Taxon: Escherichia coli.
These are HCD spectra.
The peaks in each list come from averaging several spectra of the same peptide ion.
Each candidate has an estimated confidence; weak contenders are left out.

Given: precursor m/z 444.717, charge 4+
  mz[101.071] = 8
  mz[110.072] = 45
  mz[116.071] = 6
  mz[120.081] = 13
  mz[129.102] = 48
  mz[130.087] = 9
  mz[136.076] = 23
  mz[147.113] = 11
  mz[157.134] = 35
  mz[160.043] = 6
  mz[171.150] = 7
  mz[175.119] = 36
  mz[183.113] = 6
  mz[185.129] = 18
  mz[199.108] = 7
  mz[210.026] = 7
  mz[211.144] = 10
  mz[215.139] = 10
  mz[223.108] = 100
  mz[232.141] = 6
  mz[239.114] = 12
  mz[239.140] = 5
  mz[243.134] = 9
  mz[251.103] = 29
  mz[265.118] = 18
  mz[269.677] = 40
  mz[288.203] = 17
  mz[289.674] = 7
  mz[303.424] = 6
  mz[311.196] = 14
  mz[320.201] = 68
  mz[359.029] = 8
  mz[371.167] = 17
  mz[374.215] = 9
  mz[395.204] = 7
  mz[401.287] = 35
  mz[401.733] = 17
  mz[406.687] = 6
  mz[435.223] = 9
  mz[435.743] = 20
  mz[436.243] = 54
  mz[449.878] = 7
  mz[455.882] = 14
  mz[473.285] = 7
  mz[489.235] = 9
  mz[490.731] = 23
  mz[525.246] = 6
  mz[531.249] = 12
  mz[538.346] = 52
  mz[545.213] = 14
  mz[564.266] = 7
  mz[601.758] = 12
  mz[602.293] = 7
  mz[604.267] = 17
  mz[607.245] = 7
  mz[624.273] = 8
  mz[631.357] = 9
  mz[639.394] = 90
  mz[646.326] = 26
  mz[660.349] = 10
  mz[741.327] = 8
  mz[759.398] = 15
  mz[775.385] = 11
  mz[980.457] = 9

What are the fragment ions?
175.119 is y1 +R, 374.215 is y3 +AQ, 604.267 is y5 +DD, 741.327 is y6 +H, 371.167 is y6(2+), 406.687 is y7(2+) +A, 980.457 is y9 +PA, 490.731 is y9(2+), 564.266 is y10(2+) +F, 455.882 is y12(3+) +HT, 531.249 is y14(3+) +PE, 185.129 is b2 +LA, 157.134 is a2, 607.245 is PAAHDD internal, 101.071 is immonium Q, 110.072 is immonium H, 120.081 is immonium F

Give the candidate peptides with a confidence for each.
LAPEHTFPAAHDDAQR - 0.99

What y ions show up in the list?
y1, y3, y5, y6, y7, y9, y10, y12 and y14.

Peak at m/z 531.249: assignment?
The peak at m/z 531.249 comes from y14(3+), that is, the last 14 residues (PEHTFPAAHDDAQR), charge 3+.

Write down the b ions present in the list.
b2.